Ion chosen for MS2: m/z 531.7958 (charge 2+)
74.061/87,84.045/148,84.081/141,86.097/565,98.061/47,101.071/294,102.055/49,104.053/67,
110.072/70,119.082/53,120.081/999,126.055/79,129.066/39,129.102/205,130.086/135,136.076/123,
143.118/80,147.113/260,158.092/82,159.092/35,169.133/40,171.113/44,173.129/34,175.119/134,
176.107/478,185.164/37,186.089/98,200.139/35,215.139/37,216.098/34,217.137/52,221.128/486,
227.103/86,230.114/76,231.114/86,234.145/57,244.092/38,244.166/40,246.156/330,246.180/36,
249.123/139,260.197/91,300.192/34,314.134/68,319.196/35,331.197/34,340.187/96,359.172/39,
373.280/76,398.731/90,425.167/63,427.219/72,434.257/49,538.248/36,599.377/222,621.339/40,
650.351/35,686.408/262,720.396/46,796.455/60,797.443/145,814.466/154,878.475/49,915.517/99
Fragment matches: F immonium at 120.081, L/I immonium at 86.097, a2 at 221.128, Q immonium at 101.071, y6 at 686.408, y1 at 147.113, y5 at 599.377, y1-H2O at 129.102, y7 at 814.466, E-H2O immonium at 84.045, y7-NH3 at 797.443, K-NH3 immonium at 84.081, b2 at 249.123, y1-NH3 at 130.086, y8 at 915.517, int PEL at 340.187, y2 at 260.197, y7-H2O 2+ at 398.731, T immonium at 74.061, b2-H2O at 231.114, int PE at 227.103, int TQ at 230.114, y3 at 373.280, int SPEL at 427.219, int SPE at 314.134, y7-H2O at 796.455, E immonium at 102.055, b3-H2O at 359.172, int QS at 216.098, y5 2+ at 300.192
Leading candidate: FTQSPELLK [99%]
Formula: C49H79N11O15
Calculated mass: 1061.5757 Da
Error: +1.3 ppm
Bonds covered: 7 of 8
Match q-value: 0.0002
Protein match: NADAR domain-containing protein (MXAN_5330, Q1D1J3)
Position in protein: 98-106
Taxon: Myxococcus xanthus
Precursor neutral mass: 1061.577 Da

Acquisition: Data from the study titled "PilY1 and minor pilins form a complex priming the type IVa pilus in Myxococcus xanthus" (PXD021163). Sample organism: Myxococcus xanthus DK 1622. Conditions of this sample: strain: DK1622 derivative. Protein digestion was performed with trypsin. Instrument | Q Exactive.